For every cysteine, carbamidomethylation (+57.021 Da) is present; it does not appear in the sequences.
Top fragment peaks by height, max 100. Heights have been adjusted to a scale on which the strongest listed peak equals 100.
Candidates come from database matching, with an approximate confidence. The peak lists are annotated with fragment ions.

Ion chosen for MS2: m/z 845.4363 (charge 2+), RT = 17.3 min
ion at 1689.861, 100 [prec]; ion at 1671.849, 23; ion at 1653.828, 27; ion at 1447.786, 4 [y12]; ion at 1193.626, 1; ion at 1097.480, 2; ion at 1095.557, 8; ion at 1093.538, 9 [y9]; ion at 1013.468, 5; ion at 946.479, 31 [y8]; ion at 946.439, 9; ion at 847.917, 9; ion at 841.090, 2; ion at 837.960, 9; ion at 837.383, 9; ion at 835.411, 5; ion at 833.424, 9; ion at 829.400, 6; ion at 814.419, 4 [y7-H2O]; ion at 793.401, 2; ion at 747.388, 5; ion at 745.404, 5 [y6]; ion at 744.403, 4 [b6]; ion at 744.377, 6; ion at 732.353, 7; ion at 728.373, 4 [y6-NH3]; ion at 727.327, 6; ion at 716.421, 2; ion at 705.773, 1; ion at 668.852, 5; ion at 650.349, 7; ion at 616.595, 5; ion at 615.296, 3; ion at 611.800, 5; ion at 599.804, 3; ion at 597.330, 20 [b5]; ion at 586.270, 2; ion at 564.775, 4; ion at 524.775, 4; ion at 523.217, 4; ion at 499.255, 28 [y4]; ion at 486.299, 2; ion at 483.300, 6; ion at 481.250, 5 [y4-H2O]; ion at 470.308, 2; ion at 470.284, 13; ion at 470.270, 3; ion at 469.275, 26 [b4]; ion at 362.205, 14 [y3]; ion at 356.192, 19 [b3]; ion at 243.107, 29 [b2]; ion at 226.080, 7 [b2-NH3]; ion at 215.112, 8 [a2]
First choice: NQILQFNSFVHSQK
Certainty: secure, 99%
Other candidates: none close
Matched intensity: 59% | Bonds covered: 8 of 13 | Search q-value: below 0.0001 | Neutral mass: 1688.858 Da | Order not shown by the fragments: N1-Q2, N7-S8, F9-V10, S12-K14

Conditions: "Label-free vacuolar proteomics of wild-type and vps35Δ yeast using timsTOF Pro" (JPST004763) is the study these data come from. The sample comes from Saccharomyces cerevisiae. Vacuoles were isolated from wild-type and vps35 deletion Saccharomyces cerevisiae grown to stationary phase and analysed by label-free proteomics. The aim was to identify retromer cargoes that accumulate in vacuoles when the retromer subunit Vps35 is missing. Experimental condition: strain: BY4741; material: isolated vacuoles; genotype: vps35 deletion; time: stationary phase. The protease here was trypsin. Mass spectrometer used: timsTOF Pro.